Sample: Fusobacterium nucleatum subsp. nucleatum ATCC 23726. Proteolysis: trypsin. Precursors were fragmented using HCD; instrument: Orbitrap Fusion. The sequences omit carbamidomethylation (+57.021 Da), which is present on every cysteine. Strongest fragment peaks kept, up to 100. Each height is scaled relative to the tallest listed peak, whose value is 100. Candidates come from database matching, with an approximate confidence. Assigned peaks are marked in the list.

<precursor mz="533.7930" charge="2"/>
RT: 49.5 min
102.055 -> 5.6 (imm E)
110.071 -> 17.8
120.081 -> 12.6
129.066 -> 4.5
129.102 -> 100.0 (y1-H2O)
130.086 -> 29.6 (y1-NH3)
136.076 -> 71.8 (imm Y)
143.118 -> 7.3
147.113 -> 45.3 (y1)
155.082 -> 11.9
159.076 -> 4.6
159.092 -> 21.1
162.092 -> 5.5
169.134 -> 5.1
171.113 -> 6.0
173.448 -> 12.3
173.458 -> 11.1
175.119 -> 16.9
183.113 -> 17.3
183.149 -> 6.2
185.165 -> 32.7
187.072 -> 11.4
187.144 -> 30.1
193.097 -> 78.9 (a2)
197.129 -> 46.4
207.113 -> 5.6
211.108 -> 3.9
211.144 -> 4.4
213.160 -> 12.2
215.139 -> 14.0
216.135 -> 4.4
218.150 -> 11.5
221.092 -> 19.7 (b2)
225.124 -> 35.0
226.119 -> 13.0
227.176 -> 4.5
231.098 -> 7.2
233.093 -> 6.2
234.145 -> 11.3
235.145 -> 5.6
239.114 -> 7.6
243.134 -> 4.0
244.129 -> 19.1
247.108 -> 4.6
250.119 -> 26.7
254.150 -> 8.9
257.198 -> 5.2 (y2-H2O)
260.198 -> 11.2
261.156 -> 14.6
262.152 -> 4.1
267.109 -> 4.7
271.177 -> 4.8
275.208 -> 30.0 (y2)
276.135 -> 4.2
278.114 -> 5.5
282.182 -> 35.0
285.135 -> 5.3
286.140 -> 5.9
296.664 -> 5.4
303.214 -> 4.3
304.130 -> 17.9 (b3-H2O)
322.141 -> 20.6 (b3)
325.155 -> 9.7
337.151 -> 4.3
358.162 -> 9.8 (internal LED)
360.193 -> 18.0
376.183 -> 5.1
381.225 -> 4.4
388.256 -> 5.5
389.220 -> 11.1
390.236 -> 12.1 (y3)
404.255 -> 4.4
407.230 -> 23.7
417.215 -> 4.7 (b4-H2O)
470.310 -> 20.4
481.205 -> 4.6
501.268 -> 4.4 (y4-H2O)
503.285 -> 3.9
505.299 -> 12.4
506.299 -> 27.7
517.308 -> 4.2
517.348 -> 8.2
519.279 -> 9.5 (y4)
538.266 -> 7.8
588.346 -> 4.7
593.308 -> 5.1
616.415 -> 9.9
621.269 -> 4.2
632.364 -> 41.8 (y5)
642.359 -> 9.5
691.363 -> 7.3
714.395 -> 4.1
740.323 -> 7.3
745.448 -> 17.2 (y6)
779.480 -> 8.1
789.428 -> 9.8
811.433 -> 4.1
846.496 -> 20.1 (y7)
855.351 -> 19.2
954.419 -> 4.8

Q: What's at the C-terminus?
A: The residue is lysine (K).

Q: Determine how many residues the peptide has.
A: Number of residues: 9.

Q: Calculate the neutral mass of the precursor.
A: Subtract 1.00728 from the m/z and multiply the result by 2: 1065.571 Da.

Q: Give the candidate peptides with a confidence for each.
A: GYTILEDKK
Reliability: high
Also possible: n/a

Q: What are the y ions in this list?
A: y1, y2, y3, y4, y5, y6 and y7.